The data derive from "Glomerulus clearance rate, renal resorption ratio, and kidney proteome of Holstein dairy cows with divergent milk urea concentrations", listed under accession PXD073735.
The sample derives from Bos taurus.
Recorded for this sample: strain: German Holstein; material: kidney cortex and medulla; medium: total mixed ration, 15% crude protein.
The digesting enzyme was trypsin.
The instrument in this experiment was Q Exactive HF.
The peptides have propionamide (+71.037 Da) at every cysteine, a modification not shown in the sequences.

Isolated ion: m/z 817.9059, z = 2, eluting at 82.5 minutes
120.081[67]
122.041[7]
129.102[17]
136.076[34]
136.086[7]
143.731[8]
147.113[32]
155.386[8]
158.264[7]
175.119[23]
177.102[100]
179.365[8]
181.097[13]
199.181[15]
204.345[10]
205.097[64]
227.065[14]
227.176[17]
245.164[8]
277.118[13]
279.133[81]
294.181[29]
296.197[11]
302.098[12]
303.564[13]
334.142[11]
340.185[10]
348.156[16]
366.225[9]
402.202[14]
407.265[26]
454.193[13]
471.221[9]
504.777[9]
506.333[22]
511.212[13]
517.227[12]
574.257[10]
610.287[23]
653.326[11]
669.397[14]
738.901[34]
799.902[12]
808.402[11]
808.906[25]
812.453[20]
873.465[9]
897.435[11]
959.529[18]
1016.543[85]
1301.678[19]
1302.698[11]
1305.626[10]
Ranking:
- GFEDGLGFE[+14.0157]YVIFK, 0.90
PTMs: methylation on E9
Matched intensity: 58%
From protein: Acyl-coenzyme A thioesterase THEM4 (THEM4, A1A4L1)
Protein positions: 114-127
Protein's organism: Bos taurus
Measured neutral mass: 1633.797 Da
Marked peaks:
  120.081 F immonium
  129.102 y1-H2O
  136.076 Y immonium
  147.113 y1
  177.102 a2
  205.097 b2
  277.118 FE internal
  294.181 y2
  302.098 EDG internal
  334.142 b3
  348.156 GFE[+14.0157] internal
  407.265 y3
  454.193 FE[+14.0157]Y internal
  506.333 y4
  669.397 y5
  808.906 precursor-H2O 2+
  812.453 y6
  959.529 y7
  1016.543 y8
  1301.678 y11